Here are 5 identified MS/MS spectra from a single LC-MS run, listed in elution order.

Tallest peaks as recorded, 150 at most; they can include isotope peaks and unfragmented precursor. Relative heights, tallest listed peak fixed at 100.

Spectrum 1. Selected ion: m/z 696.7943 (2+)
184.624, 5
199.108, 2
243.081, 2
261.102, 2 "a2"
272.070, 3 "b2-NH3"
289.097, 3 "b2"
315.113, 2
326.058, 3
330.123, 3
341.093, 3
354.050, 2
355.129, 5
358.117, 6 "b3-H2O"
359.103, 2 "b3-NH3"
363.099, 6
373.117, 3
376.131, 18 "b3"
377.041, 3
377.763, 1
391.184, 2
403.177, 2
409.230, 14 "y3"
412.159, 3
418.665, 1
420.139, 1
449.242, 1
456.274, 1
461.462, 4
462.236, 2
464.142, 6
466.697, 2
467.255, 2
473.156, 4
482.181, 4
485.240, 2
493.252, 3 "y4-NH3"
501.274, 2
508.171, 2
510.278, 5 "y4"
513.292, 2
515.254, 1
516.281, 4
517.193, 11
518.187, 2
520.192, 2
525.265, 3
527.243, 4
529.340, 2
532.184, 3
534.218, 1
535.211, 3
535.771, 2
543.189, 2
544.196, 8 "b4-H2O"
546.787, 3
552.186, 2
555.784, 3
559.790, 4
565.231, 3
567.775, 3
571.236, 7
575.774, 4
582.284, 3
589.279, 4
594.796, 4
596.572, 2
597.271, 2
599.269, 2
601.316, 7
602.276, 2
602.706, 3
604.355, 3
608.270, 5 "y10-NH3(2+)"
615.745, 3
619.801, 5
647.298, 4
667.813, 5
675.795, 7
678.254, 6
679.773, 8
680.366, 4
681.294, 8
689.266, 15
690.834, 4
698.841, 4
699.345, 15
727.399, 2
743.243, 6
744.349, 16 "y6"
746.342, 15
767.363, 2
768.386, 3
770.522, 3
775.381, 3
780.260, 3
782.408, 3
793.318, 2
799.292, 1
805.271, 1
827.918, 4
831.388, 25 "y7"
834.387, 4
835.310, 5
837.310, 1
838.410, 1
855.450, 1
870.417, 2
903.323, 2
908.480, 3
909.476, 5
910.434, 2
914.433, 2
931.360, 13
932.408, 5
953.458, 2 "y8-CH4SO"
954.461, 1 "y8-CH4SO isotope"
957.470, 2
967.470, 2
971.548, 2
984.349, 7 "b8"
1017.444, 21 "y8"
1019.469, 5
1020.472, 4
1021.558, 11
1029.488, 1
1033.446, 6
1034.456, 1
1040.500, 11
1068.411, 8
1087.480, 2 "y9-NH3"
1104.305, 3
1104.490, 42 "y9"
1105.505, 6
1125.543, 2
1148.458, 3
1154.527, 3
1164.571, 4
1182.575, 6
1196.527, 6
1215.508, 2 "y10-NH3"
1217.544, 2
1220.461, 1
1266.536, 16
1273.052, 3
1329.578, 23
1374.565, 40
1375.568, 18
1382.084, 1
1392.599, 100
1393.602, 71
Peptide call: C(+57.02)QSWSSM(+15.99)TPHR
Probability correct: 0.99
Alternative assignments: n/a
Elemental formula: C56H85N19O19S2; Calculated monoisotopic mass: 1391.5711 Da; Precursor mass error: +2.1 ppm; Order not shown by the fragments: C1-Q2, S6-M7, P9-R11

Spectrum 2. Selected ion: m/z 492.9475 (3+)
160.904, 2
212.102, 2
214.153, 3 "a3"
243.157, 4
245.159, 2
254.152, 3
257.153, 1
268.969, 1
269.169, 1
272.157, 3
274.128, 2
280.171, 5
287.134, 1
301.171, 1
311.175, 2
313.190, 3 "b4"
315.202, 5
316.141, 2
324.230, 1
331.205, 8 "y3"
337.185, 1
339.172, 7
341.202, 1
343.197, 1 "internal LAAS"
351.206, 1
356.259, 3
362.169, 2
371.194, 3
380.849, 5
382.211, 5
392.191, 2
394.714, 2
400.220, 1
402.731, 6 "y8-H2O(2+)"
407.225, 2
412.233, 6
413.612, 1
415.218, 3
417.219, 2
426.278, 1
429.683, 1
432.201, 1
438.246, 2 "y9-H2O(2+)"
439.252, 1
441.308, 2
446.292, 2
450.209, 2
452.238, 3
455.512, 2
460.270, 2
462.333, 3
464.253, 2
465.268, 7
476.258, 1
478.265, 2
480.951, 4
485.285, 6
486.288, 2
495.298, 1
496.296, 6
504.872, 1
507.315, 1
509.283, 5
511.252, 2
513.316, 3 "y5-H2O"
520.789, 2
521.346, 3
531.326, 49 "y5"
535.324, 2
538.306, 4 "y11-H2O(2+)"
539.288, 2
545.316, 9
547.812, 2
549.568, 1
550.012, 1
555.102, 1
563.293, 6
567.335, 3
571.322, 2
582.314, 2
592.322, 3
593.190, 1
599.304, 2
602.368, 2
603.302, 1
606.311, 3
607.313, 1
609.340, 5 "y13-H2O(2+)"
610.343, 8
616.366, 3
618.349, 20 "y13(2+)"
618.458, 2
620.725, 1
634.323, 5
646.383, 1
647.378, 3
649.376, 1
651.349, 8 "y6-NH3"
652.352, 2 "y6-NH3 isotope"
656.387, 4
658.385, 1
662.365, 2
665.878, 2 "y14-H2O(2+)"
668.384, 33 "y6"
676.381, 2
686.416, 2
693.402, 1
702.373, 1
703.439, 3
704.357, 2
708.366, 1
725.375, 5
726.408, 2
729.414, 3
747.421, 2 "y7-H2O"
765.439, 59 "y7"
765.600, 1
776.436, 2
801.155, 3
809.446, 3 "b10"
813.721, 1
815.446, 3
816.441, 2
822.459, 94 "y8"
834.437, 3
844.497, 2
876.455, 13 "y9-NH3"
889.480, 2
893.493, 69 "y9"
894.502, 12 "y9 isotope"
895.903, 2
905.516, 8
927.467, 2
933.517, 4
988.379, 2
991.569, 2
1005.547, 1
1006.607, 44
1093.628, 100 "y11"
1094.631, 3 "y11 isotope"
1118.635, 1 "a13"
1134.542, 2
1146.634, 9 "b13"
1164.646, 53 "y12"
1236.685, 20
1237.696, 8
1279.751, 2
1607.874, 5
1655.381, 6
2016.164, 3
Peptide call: AGLAASLAGPHSIVGR
Probability correct: 0.99
Alternative assignments: n/a
Elemental formula: C64H109N21O19; Calculated monoisotopic mass: 1475.8209 Da; Precursor mass error: -0.1 ppm; Organism: Homo sapiens; Order not shown by the fragments: A1-L3, S6-L7, S12-I13, V14-R16

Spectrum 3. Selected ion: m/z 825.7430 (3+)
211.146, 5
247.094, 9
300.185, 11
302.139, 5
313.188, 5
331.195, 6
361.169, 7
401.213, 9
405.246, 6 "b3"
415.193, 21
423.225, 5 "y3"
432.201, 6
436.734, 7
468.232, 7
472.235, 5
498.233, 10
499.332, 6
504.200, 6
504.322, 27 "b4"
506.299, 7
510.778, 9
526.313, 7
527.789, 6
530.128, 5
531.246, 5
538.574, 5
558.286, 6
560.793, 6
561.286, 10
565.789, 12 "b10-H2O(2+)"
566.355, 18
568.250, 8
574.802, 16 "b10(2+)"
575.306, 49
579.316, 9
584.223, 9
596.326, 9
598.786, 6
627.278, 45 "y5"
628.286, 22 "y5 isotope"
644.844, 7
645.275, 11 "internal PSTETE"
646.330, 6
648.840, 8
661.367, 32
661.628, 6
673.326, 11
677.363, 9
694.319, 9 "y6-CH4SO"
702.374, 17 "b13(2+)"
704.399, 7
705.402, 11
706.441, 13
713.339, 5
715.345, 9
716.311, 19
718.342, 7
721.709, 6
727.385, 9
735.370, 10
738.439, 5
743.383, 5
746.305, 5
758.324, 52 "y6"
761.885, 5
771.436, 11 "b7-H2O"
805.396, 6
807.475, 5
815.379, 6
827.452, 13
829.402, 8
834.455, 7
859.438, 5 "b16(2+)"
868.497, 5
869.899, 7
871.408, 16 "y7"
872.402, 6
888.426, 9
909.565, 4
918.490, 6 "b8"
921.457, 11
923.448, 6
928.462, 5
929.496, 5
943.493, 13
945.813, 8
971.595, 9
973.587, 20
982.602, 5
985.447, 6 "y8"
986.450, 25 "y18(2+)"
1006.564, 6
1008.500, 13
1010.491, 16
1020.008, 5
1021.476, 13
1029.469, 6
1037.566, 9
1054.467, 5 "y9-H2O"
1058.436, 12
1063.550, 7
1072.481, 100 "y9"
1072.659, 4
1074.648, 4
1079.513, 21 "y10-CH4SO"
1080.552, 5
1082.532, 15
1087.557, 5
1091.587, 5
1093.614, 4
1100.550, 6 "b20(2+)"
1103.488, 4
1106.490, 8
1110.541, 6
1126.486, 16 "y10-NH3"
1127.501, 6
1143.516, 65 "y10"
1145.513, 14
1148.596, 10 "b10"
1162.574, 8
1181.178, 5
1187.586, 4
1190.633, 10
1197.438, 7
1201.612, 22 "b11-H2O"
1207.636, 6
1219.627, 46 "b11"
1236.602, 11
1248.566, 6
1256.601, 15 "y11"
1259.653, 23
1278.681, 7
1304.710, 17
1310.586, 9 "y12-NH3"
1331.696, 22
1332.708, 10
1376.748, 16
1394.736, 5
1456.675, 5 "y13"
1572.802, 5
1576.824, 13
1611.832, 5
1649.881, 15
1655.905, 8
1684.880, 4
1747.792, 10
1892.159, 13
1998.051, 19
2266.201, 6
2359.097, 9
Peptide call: IYKVPSTETEALASNLMGM(+15.99)FEK
Probability correct: 0.98
Alternative assignments: n/a
Elemental formula: C109H175N25O36S2; Calculated monoisotopic mass: 2474.2073 Da; Precursor mass error: -0.1 ppm; Organism: Homo sapiens; Order not shown by the fragments: I1-K3, P5-E8, G18-M19, E21-K22

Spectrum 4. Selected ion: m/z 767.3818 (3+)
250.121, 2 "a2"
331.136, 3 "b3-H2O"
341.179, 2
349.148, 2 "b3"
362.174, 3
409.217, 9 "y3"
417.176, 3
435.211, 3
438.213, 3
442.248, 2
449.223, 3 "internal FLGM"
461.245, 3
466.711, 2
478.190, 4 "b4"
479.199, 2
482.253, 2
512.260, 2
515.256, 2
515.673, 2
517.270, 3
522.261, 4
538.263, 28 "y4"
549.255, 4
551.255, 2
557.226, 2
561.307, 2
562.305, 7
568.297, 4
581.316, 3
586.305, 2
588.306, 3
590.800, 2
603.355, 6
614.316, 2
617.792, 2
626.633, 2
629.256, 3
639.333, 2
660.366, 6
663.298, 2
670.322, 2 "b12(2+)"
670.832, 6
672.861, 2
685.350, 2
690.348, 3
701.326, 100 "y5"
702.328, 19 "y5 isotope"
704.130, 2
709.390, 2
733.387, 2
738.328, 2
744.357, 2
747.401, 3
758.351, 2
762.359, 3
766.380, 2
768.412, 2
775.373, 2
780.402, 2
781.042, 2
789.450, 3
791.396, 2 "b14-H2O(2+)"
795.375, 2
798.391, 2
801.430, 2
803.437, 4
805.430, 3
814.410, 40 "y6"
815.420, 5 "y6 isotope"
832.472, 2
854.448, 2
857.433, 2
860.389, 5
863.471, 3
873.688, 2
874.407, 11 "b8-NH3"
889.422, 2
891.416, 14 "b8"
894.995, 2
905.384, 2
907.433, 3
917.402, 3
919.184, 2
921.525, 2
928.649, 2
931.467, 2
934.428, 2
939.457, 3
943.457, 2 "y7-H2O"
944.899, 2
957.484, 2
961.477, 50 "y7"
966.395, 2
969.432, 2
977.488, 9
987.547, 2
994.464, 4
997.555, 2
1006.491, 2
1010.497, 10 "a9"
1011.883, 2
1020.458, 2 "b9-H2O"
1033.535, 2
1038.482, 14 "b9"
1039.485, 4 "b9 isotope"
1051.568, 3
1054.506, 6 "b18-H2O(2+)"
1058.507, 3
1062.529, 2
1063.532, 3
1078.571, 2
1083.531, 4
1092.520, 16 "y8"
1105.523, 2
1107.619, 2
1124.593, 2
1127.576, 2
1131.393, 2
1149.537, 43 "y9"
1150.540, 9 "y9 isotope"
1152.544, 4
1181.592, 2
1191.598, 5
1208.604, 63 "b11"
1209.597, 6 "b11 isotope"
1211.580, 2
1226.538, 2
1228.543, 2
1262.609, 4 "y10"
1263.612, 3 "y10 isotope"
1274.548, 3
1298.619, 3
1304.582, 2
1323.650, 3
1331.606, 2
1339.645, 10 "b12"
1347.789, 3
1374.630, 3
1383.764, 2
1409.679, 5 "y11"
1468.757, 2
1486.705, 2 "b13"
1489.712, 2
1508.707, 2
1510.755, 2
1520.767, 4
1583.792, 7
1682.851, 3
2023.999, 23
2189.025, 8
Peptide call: NYAEAKDVFLGMFLYEYAR
Probability correct: 0.90
Alternative assignments: n/a
Elemental formula: C108H154N24O30S; Calculated monoisotopic mass: 2299.0983 Da; Precursor mass error: +11.0 ppm; Organism: Homo sapiens; Order not shown by the fragments: N1-A3, A5-V8, Y17-R19

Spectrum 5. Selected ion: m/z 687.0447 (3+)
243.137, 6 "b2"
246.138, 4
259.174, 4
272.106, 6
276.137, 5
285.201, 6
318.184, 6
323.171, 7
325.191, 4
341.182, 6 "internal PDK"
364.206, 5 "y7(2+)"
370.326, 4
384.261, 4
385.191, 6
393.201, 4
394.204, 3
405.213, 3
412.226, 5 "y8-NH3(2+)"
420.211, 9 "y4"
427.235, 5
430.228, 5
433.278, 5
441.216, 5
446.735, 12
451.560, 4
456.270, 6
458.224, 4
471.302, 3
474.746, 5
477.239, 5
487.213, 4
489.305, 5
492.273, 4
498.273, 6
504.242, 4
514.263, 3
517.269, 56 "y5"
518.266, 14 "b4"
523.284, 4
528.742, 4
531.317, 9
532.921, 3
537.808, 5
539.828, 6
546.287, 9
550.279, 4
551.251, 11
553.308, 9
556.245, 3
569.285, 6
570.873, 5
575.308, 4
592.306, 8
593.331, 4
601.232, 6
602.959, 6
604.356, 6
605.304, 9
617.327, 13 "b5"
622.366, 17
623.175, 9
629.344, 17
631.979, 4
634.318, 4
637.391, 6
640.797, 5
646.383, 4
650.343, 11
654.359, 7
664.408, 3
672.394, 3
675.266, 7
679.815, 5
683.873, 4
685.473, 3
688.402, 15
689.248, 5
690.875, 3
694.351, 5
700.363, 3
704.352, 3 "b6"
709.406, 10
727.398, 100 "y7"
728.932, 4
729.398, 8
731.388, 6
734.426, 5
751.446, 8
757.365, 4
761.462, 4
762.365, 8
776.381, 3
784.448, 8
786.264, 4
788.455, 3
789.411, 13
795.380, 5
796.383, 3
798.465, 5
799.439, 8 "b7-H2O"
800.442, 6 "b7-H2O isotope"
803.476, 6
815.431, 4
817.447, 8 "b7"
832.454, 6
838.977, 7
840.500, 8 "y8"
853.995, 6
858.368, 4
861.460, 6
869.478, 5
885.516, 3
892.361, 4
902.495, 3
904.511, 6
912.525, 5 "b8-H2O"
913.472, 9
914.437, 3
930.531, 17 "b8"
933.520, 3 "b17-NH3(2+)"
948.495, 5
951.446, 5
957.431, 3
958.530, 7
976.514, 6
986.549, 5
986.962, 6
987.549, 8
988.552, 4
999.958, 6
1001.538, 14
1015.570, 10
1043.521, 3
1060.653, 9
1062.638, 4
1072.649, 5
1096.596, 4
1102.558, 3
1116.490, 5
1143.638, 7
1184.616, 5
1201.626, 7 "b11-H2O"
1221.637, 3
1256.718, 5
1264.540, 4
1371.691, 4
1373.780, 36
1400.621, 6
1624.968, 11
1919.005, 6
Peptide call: LEQFVSILMASIPLPDKAS
Probability correct: 0.90
Alternative assignments: n/a
Elemental formula: C94H155N21O28S; Calculated monoisotopic mass: 2058.1071 Da; Precursor mass error: +2.5 ppm; Organism: Homo sapiens; Order not shown by the fragments: L1-E2, Q3-F4, M9-S11, P13-L14, D16-S19

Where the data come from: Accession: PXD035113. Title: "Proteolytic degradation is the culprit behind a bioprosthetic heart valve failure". Sample origin: Homo sapiens. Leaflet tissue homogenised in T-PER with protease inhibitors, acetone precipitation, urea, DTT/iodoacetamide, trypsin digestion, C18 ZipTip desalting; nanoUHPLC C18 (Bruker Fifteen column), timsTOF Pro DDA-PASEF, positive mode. The proteins were cleaved with trypsin.